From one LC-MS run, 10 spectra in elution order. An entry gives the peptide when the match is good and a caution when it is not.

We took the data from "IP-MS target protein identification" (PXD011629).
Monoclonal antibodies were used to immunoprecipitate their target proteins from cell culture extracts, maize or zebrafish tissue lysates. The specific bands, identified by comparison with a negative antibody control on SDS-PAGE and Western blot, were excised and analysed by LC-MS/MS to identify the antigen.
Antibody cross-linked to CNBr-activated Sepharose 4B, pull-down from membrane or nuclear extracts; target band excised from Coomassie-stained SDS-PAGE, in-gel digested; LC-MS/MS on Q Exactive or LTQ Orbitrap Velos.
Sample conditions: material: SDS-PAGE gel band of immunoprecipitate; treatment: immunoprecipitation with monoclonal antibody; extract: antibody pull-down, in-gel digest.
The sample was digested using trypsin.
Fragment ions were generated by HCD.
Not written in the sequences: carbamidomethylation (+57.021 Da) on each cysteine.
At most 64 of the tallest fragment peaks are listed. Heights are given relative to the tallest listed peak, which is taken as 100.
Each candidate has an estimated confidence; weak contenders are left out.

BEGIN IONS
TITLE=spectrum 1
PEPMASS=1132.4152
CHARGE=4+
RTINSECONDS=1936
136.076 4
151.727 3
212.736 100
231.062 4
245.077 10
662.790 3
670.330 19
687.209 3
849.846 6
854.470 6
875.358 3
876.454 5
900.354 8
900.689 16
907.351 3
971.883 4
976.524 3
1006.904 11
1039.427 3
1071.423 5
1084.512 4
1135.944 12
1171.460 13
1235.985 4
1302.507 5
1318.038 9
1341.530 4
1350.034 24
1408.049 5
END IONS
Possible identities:
* DDDETEEDNNQDEYDPMEAEEAEDEEDDRDEEEM(ox)TKR selected as M+1: weak, 40%
* DDDETEEDNN(deam)QDEYDPMEAEEAEDEEDDRDEEEM(ox)TKR: very weak, 10%
* DDDETEEDN(deam)NQDEYDPMEAEEAEDEEDDRDEEEM(ox)TKR: very weak, 10%
The 1 Da shift has two readings: isotope or deamidation.
Explained peaks for the first candidate: [(136.08, "immonium Y"), (231.06, "b2"), (662.79, "y10 2+"), (687.21, "b6-H2O"), (900.35, "y22 3+"), (900.69, "y22 3+ isotope"), (1006.90, "y16 2+"), (1039.43, "y17-CH4SO 2+"), (1071.42, "y17 2+"), (1135.94, "y18 2+"), (1171.46, "y19 2+"), (1235.99, "y20 2+"), (1318.04, "y22-CH4SO 2+"), (1341.53, "y22-NH3 2+"), (1350.03, "y22 2+")]

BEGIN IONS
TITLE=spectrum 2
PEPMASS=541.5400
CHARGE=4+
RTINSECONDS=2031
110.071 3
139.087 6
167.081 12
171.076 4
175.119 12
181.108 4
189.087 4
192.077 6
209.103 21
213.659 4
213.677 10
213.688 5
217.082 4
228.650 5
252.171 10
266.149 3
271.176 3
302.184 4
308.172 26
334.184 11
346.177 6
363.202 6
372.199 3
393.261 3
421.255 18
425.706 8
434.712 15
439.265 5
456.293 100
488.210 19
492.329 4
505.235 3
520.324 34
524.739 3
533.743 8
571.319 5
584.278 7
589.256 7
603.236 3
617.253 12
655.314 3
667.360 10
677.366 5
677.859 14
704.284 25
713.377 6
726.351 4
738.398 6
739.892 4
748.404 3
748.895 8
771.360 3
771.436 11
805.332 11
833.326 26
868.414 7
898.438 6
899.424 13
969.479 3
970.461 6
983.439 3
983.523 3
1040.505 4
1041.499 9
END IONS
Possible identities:
* AHVIVM(ox)AATNRPN(deam)SIDPALR: moderate, 80%
* AHVIVM(ox)AATN(deam)RPNSIDPALR: very weak, 15%
These differ only in where the modification sits.
Explained peaks for the first candidate: [(110.07, "immonium H"), (175.12, "y1"), (181.11, "a2"), (209.10, "b2"), (228.65, "y4 2+"), (271.18, "y2-NH3"), (308.17, "b3"), (334.18, "b6 2+"), (372.20, "int TNR"), (393.26, "a4"), (421.26, "b4"), (439.27, "y4-NH3"), (456.29, "y4"), (492.33, "a5"), (520.32, "b5"), (571.32, "y5"), (667.36, "b6"), (677.86, "y12 2+"), (713.38, "y13 2+"), (738.40, "b7"), (739.89, "y14-H2O 2+"), (748.90, "y14 2+"), (771.44, "y7"), (983.52, "y9")]

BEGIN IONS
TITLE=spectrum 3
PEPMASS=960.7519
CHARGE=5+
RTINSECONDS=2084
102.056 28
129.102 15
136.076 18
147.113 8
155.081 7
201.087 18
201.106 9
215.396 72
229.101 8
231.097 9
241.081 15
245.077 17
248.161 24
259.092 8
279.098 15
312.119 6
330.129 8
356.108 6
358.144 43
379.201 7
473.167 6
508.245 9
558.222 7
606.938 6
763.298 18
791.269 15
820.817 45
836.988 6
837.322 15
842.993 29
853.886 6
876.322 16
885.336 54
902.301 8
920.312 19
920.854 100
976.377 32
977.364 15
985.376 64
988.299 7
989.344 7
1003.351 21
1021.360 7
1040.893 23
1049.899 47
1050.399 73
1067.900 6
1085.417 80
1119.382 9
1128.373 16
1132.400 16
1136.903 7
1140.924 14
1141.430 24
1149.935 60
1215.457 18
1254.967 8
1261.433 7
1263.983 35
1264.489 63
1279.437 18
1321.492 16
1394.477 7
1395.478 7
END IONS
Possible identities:
* DDSKDDDETEEDNNQDEYDPMEAEEAEDEEDDRDEEEMTK selected as M+1: strong, 90%
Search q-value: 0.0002 | Source protein: Cell division cycle and apoptosis regulator protein 1 (CCAR1, Q8IX12) | Location: 853-892
Explained peaks: [(102.06, "immonium E"), (129.10, "y1-H2O"), (136.08, "immonium Y"), (147.11, "y1"), (201.09, "int EA"), (201.11, "int PM-CO"), (229.10, "int PM"), (231.10, "int ET"), (241.08, "int EE-H2O"), (245.08, "int DE"), (248.16, "y2"), (259.09, "int EE"), (279.10, "int YD"), (312.12, "int EAE-H2O"), (330.13, "int EAE"), (358.14, "int PME"), (379.20, "y3"), (473.17, "int DPME"), (508.25, "y4"), (558.22, "int PMEAE"), (763.30, "y12 2+"), (791.27, "b7"), (820.82, "y13 2+"), (842.99, "y21 3+"), (885.34, "y14 2+"), (902.30, "b8-H2O"), (920.31, "b8"), (920.85, "y15 2+"), (976.38, "y16-H2O 2+"), (985.38, "y16 2+"), (1003.35, "b9-H2O"), (1021.36, "b9"), (1040.89, "y17-H2O 2+"), (1049.90, "y17 2+"), (1050.40, "y17 2+ isotope"), (1085.42, "y18 2+"), (1128.37, "b19-NH3 2+"), (1132.40, "b10-H2O"), (1140.92, "y19-H2O 2+"), (1141.43, "y19-NH3 2+"), (1149.94, "y19 2+"), (1215.46, "y20 2+"), (1261.43, "b11-H2O"), (1263.98, "y21 2+"), (1264.49, "y21 2+ isotope"), (1279.44, "b11"), (1321.49, "y22 2+"), (1394.48, "b12"), (1395.48, "b12 isotope")]

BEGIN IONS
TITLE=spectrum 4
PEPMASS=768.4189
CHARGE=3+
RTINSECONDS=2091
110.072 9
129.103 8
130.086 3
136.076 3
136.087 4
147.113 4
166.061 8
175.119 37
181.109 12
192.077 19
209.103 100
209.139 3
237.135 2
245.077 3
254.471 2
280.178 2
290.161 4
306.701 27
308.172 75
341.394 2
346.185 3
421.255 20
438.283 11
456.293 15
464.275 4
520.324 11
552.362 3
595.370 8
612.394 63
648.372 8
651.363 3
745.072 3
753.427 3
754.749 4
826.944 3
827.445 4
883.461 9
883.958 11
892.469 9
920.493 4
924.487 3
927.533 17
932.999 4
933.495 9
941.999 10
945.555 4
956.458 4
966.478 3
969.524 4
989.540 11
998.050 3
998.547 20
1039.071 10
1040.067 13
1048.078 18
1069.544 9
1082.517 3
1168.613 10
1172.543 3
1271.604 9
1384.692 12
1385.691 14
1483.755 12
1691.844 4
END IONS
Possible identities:
* AHVIVMAATNRPN(deam)SIDPALRR: strong, 85%
Precursor error: +0.9 ppm | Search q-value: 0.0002
Explained peaks: [(110.07, "immonium H"), (175.12, "y1"), (181.11, "a2"), (209.10, "b2"), (209.14, "int HV-CO"), (237.14, "int HV"), (280.18, "a3"), (290.16, "b3-H2O"), (306.70, "y5 2+"), (308.17, "b3"), (421.26, "b4"), (438.28, "int PALR"), (464.28, "y8 2+"), (520.32, "b5"), (595.37, "y5-NH3"), (612.39, "y5"), (651.36, "b6"), (826.94, "y15 2+"), (827.45, "y15 2+ isotope"), (883.46, "y16-H2O 2+"), (883.96, "y16-NH3 2+"), (892.47, "y16 2+"), (927.53, "y8"), (933.00, "y17-H2O 2+"), (933.50, "y17-NH3 2+"), (942.00, "y17 2+"), (989.54, "y18-H2O 2+"), (998.55, "y18 2+"), (1039.07, "y19-H2O 2+"), (1048.08, "y19 2+"), (1691.84, "b16")]

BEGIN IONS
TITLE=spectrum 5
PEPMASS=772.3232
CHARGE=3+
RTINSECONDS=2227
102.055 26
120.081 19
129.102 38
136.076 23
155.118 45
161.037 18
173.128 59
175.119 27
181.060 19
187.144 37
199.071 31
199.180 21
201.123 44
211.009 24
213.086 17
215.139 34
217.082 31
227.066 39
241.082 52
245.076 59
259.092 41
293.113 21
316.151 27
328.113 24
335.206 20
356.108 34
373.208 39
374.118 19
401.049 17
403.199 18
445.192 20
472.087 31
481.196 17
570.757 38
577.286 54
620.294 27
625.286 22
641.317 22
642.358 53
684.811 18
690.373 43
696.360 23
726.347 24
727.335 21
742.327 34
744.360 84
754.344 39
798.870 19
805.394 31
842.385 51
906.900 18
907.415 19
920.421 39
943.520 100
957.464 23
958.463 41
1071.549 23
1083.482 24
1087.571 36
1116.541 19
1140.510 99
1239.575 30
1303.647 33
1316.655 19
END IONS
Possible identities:
* EDEEESLN(deam)EVGYDDIGGCRK: very strong, 99%
Precursor error: -2.8 ppm | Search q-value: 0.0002 | Source protein: Transitional endoplasmic reticulum ATPase (VCP, P55072) | Location: 192-211
Explained peaks: [(102.06, "a1"), (129.10, "y1-H2O"), (136.08, "immonium Y"), (217.08, "a2"), (227.07, "b2-H2O"), (245.08, "b2"), (316.15, "int SLN(deam)"), (356.11, "b3-H2O"), (374.12, "b3"), (403.20, "y7 2+"), (445.19, "int ESLN(deam)"), (570.76, "y10 2+"), (577.29, "y5"), (620.29, "y11 2+"), (684.81, "y12 2+"), (690.37, "y6"), (742.33, "y13 2+"), (798.87, "y14 2+"), (805.39, "y7"), (842.39, "y15 2+"), (906.90, "y16 2+"), (920.42, "y8"), (1083.48, "y9"), (1140.51, "y10"), (1239.58, "y11")]

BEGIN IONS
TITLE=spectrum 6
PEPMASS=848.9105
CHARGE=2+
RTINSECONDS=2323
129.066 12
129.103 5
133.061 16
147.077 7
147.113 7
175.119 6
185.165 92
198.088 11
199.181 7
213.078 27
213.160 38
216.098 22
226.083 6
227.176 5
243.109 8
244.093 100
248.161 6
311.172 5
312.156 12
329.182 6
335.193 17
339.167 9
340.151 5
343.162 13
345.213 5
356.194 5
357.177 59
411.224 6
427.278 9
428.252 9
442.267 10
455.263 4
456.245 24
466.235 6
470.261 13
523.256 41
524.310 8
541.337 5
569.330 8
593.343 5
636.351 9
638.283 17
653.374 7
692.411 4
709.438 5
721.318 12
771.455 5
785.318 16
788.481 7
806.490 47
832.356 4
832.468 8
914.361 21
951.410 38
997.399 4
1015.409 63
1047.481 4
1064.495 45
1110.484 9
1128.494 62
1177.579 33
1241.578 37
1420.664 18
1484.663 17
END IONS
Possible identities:
* VIN(deam)QILTEM(ox)DGMSTK: strong, 95%
* VINQ(deam)ILTEM(ox)DGMSTK: very weak, 5%
These differ only in where the modification sits.
Precursor error: +0.3 ppm | Source protein: Transitional endoplasmic reticulum ATPase (VCP, P55072) | Location: 600-614
Explained peaks for the first candidate: [(129.10, "y1-H2O"), (147.11, "y1"), (185.17, "a2"), (199.18, "int IL-CO"), (213.16, "b2"), (216.10, "int N(deam)Q-CO"), (227.18, "int IL"), (244.09, "int N(deam)Q"), (248.16, "y2"), (335.19, "y3"), (357.18, "int IN(deam)Q"), (428.25, "a4"), (456.25, "b4"), (466.24, "y4"), (470.26, "int IN(deam)QI"), (523.26, "y5"), (541.34, "a5"), (569.33, "b5"), (638.28, "y6"), (721.32, "y7-CH4SO"), (785.32, "y7"), (914.36, "y8"), (951.41, "y9-CH4SO"), (997.40, "y9-H2O"), (1015.41, "y9"), (1064.50, "y10-CH4SO"), (1110.48, "y10-H2O"), (1128.49, "y10"), (1177.58, "y11-CH4SO"), (1241.58, "y11"), (1420.66, "y13-CH4SO"), (1484.66, "y13")]

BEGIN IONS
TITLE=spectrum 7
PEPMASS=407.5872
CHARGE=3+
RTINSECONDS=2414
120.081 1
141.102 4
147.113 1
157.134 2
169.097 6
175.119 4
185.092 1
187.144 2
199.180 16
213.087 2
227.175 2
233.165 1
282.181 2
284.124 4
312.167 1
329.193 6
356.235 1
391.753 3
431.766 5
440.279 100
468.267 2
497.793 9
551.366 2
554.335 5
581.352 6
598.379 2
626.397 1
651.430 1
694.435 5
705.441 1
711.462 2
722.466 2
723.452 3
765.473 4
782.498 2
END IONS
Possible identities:
* IIDPAILRPGR: moderate, 70%
* IIDPALLRPGR: very weak, 10%
* ILDPALLRPGR: very weak, 10%
Leucine and isoleucine cannot be told apart here.
Explained peaks for the first candidate: [(141.10, "int PA-CO"), (169.10, "int PA"), (175.12, "y1"), (185.09, "int DP-CO"), (199.18, "a2"), (213.09, "int DP"), (227.18, "b2"), (282.18, "int PAI"), (284.12, "int DPA"), (312.17, "y3-NH3"), (329.19, "y3"), (356.24, "y6 2+"), (391.75, "y7 2+"), (431.77, "y8-NH3 2+"), (440.28, "y8 2+"), (468.27, "y4-NH3"), (497.79, "y9 2+"), (551.37, "int PAILR"), (554.34, "y10 2+"), (581.35, "y5-NH3"), (598.38, "y5"), (694.44, "y6-NH3"), (711.46, "y6"), (765.47, "y7-NH3"), (782.50, "y7")]

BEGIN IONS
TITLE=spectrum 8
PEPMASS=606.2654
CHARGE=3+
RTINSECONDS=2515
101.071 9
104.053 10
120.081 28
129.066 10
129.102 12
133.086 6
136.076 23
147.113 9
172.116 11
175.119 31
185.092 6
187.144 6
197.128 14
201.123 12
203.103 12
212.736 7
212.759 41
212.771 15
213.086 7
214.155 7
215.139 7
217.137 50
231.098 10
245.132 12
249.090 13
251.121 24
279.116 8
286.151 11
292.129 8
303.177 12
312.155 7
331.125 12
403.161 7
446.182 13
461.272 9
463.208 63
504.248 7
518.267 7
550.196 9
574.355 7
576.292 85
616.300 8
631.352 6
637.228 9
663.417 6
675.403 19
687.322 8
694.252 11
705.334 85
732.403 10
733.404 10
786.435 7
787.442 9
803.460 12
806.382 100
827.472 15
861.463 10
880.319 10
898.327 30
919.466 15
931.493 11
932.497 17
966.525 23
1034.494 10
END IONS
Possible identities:
* M(ox)TN(deam)GFSGADLTEICQR: strong, 95%
Precursor error: -1.3 ppm | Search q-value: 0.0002
Explained peaks: [(101.07, "immonium Q"), (104.05, "immonium M"), (120.08, "immonium F"), (129.07, "int GA"), (175.12, "y1"), (185.09, "b2-CH4SO"), (187.14, "int LT-CO"), (197.13, "int LT-H2O"), (203.10, "int TE-CO"), (213.09, "int TE-H2O"), (215.14, "int LT"), (231.10, "int TE"), (249.09, "b2"), (286.15, "y2-NH3"), (292.13, "int GFS"), (303.18, "y2"), (331.13, "int SGAD"), (446.18, "y3-NH3"), (463.21, "y3"), (550.20, "b5-H2O"), (576.29, "y4"), (637.23, "b6-H2O"), (687.32, "y5-H2O"), (694.25, "b7-H2O"), (705.33, "y5"), (806.38, "y6"), (880.32, "b9-H2O"), (898.33, "b9"), (919.47, "y7"), (1034.49, "y8")]

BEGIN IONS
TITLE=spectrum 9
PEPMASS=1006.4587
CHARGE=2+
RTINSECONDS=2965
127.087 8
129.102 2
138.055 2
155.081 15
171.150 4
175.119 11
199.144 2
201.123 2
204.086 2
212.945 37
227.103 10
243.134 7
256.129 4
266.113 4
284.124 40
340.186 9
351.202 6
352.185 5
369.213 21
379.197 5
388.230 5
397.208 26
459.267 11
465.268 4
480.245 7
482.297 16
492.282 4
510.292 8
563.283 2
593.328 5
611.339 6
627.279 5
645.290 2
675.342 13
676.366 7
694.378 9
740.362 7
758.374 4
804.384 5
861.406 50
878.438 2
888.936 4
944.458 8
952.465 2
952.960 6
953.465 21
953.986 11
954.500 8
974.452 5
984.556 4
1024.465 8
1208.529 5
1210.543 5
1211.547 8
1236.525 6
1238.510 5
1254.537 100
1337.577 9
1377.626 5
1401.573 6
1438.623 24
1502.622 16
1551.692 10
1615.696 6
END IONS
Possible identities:
* GPELLTM(ox)WYGES(fo)ESNVR: weak, 45%
* GPELLTM(ox)WYGESES(fo)NVR: weak, 40%
These differ only in where the modification sits.
Explained peaks for the first candidate: [(127.09, "a2"), (155.08, "b2"), (175.12, "y1"), (227.10, "int PE"), (243.13, "int EL"), (256.13, "a3"), (266.11, "b3-H2O"), (284.12, "b3"), (340.19, "int PEL"), (369.21, "a4"), (379.20, "b4-H2O"), (388.23, "y3"), (397.21, "b4"), (482.30, "a5"), (492.28, "b5-H2O"), (510.29, "b5"), (593.33, "b6-H2O"), (611.34, "b6"), (694.38, "b7-CH4SO"), (740.36, "b7-H2O"), (758.37, "b7"), (944.46, "b8"), (974.45, "prec-CH4SO 2+"), (1236.53, "y10-H2O"), (1254.54, "y10"), (1337.58, "y11-CH4SO"), (1401.57, "y11"), (1438.62, "y12-CH4SO"), (1502.62, "y12"), (1615.70, "y13")]

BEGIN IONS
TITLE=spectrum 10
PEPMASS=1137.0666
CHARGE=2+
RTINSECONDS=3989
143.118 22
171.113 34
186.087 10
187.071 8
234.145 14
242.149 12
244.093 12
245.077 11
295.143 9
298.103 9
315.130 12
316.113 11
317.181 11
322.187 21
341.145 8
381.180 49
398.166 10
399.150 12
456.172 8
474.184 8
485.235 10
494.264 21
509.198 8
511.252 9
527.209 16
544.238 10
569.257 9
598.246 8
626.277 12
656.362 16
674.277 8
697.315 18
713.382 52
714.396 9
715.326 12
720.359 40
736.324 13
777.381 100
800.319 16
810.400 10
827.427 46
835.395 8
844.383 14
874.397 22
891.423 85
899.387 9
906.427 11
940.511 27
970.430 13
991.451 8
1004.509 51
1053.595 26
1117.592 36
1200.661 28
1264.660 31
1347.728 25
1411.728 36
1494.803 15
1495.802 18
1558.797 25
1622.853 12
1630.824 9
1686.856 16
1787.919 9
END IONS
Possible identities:
* AVAN(deam)ETGAFFFLINGPEIM(ox)SK: strong, 85%
Precursor error: +4.4 ppm | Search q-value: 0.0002
Explained peaks: [(143.12, "a2"), (171.11, "b2"), (187.07, "int AN(deam)"), (234.15, "y2"), (242.15, "b3"), (245.08, "int N(deam)E"), (295.14, "int FF"), (298.10, "int AN(deam)E-H2O"), (316.11, "int AN(deam)E"), (317.18, "y3-CH4SO"), (381.18, "y3"), (398.17, "int NGPE"), (494.26, "y4"), (569.26, "b6-H2O"), (626.28, "b7-H2O"), (656.36, "y6-CH4SO"), (697.32, "b8-H2O"), (713.38, "y7-CH4SO"), (715.33, "b8"), (720.36, "y6"), (777.38, "y7"), (827.43, "y8-CH4SO"), (844.38, "b9-H2O"), (874.40, "y8-NH3"), (891.42, "y8"), (940.51, "y9-CH4SO"), (991.45, "b10-H2O"), (1004.51, "y9"), (1053.60, "y10-CH4SO"), (1117.59, "y10"), (1200.66, "y11-CH4SO"), (1264.66, "y11"), (1347.73, "y12-CH4SO"), (1411.73, "y12"), (1494.80, "y13-CH4SO"), (1495.80, "y13-CH4SO isotope"), (1558.80, "y13"), (1622.85, "y15-CH4SO"), (1686.86, "y15")]